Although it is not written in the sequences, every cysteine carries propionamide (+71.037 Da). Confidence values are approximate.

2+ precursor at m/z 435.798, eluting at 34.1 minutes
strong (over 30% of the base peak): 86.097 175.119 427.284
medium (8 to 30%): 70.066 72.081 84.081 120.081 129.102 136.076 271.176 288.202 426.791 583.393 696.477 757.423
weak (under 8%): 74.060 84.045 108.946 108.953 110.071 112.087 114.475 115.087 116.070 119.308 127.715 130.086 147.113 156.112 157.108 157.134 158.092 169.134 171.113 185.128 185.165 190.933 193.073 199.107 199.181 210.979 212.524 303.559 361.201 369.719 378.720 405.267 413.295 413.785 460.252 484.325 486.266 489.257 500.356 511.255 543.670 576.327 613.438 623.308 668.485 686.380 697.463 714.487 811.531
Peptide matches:
* RTLLVLR: 0.99
Modifications: none | Matched intensity: 59% | Cleavages seen: 6 of 6 | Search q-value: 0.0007 | Protein match: Glutathione-dependent dehydroascorbate reductase (LOC785216, E1BJ08) | Location: 140-146 | Organism: Bos taurus | Neutral mass: 869.581 Da | Residues whose order the peaks leave open: none
Peak identities: 86.097: immonium L/I; 175.119: y1; 427.284: precursor-17^2; 72.081: immonium V; 583.393: b5; 426.791: precursor-18^2; 288.202: y2; 696.477: b6; 271.176: y2-17; 112.087: immonium R-17; 714.487: y6; 158.092: y1-17; 74.060: immonium T; 484.325: b4; 157.108: y1-18; 613.438: y5; 668.485: a6; 500.356: y4; 697.463: y6-17

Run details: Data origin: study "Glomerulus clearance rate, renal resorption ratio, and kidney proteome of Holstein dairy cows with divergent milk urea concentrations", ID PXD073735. The biological source of the sample is Bos taurus. Digested with trypsin. Recorded on Q Exactive HF.